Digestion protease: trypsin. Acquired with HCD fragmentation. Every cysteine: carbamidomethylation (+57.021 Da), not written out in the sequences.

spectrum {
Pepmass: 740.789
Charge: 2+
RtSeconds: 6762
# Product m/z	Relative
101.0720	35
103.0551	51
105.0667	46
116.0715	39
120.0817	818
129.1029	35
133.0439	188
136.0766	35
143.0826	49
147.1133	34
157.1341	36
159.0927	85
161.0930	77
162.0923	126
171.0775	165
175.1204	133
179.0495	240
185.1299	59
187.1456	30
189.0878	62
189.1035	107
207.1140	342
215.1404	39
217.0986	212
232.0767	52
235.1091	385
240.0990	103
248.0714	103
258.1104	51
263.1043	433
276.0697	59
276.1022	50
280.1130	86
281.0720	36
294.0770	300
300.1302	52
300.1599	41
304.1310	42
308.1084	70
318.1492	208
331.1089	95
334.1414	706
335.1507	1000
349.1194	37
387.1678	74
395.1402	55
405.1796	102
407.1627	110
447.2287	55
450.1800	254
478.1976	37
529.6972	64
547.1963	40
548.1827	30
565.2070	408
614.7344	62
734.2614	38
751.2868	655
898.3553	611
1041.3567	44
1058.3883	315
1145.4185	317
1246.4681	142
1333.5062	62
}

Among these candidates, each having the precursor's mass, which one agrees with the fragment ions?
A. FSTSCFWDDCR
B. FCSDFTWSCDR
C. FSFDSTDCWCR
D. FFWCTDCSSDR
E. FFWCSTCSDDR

A, FSTSCFWDDCR.

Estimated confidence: almost certain
Marked peaks: imm. F (120.0817), imm. C(cam) (133.0439), imm. W (159.0927), internal ST-CO (161.0930), internal ST-H2O (171.0775), y1 (175.1204), internal ST (189.0878), a2 (207.1140), b2-H2O (217.0986), b2 (235.1091), internal SC (248.0714), internal CF-CO (280.1130), internal CF (308.1084), b3-H2O (318.1492), internal TSC-H2O (331.1089), y2 (335.1507), internal TSC (349.1194), internal SCF (395.1402), b4-H2O (405.1796), y3 (450.1800), y7(2+) (529.6972), y4-H2O (547.1963), y4-NH3 (548.1827), y4 (565.2070), y9-H2O(2+) (614.7344), y5-NH3 (734.2614), y5 (751.2868), y6 (898.3553), y7-NH3 (1041.3567), y7 (1058.3883), y8 (1145.4185), y9 (1246.4681), y10 (1333.5062)